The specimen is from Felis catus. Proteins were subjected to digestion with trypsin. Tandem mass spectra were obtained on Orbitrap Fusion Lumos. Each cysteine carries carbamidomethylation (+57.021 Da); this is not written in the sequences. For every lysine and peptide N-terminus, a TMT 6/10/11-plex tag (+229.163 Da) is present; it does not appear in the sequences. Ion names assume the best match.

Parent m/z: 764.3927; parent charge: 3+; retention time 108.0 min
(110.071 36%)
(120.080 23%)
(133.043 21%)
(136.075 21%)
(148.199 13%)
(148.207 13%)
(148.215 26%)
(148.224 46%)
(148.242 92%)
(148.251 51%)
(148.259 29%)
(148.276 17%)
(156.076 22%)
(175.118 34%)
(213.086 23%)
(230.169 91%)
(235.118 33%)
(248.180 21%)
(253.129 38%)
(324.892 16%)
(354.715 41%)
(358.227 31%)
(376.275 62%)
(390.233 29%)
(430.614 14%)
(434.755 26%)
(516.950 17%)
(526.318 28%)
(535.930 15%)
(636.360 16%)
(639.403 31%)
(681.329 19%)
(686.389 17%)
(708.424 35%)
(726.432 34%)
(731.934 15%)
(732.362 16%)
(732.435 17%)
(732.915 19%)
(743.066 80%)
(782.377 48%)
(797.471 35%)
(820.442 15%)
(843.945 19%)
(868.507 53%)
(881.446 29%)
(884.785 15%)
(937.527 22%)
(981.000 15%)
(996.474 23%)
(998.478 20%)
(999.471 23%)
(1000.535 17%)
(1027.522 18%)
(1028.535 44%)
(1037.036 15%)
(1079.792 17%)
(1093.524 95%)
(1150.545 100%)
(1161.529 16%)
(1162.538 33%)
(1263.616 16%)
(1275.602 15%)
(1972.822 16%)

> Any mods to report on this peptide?
Modifications to report: none.

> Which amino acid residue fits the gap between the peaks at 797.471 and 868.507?
A difference of 71.036 is observed; it matches alanine (A), residue mass 71.037.

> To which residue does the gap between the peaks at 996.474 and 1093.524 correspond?
The gap is 97.050, which matches proline (P), residue mass 97.053.

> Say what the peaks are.
  133.043 immonium C(cam)
  136.075 immonium Y
  175.118 y1
  230.169 intact tag
  358.227 b1
  526.318 b3
  639.403 b4
  681.329 y6
  708.424 b5-18
  726.432 b5
  782.377 y7
  797.471 b6
  868.507 b7
  881.446 y8
  996.474 y9
  1000.535 a8
  1028.535 b8
  1093.524 y10
  1150.545 y11

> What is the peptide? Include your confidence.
{"QPALSAACLGPDVTTQYGGR": "99%"}

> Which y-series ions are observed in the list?
y1, y6, y7, y8, y9, y10 and y11.

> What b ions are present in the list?
b1, b3, b4, b5, b6, b7 and b8.

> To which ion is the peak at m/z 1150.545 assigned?
The peak at m/z 1150.545 is y11: the last 11 residues (GPDVTTQYGGR), charge 1+.